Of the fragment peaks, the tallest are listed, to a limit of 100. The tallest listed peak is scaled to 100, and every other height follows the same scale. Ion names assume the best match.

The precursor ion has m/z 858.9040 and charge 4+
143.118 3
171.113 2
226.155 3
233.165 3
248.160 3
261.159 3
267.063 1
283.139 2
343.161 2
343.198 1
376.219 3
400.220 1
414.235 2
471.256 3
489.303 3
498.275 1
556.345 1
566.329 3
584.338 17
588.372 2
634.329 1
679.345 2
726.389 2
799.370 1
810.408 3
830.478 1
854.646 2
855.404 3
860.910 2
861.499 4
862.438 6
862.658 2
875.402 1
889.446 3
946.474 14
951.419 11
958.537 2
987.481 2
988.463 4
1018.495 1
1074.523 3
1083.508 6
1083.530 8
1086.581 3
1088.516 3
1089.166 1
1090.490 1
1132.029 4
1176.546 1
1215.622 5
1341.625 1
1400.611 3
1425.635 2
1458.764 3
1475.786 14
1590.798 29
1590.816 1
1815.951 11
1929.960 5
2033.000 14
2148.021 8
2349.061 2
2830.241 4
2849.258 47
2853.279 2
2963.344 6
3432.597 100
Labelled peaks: 498.275 y4, 726.389 y6, 889.446 y7, 946.474 y8, 1083.530 y9, 634.329 y11 2+, 1590.798 y14, 1815.951 y16, 2033.000 y18, 2148.021 y19, 1074.523 y19 2+, 1132.029 y20 2+, 2849.258 y25, 171.113 b2, 343.161 b4, 471.256 b5, 584.338 b6, 1400.611 b13, 566.329 b6-H2O, 143.118 a2, 556.345 a6, 854.646 p-NH3 4+, 3432.597 p, 226.155 int PK, 400.220 int VGDK, 414.235 int GDKL
First choice: AVGDKLPEC(+57.02)EADDGC(+57.02)PKPPEIAHGYVEHSVR (confidence 0.99)
Calculated monoisotopic mass: 3431.5874 Da
Mass error: -0.2 ppm
Matched intensity: 69%
Protein match: Haptoglobin (HP, P00738)
Protein's organism: Homo sapiens
Precursor neutral mass: 3431.587 Da

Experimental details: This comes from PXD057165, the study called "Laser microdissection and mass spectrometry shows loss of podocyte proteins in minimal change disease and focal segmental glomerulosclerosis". The sample under study is from Homo sapiens. Sample conditions: material: kidney glomeruli (laser-microdissected, FFPE biopsy); clinical group: minimal change disease. The peptides result from digestion with trypsin. Data acquired on Q Exactive.